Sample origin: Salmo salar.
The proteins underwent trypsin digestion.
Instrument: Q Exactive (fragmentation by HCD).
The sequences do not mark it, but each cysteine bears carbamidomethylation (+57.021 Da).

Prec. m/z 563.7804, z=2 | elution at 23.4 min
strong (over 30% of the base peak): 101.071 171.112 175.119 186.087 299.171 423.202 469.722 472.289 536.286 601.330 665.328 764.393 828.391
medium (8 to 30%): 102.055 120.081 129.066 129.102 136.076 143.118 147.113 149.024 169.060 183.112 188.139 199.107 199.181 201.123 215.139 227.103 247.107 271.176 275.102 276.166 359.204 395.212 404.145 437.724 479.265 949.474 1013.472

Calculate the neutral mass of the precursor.
1125.546 Da = 2 × (m/z − 1.00728).

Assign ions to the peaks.
175.119 [y1] | 276.166 [y2] | 423.202 [y3] | 536.286 [y4] | 665.328 [y5] | 828.391 [y6] | 1013.472 [y8] | 171.112 [b2] | 299.171 [b3] | 359.204 [y3-CH4SO] | 472.289 [y4-CH4SO] | 601.330 [y5-CH4SO] | 764.393 [y6-CH4SO] | 469.722 [y7-H2O 2+] | 949.474 [y8-CH4SO] | 143.118 [a2] | 271.176 [a3] | 186.087 [int GQ] | 101.071 [imm Q] | 102.055 [imm E] | 136.076 [imm Y]

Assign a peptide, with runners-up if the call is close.
LGQYEIM(ox)TR
Posterior probability: 99%
Alternative assignments: none close

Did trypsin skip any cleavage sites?
Zero.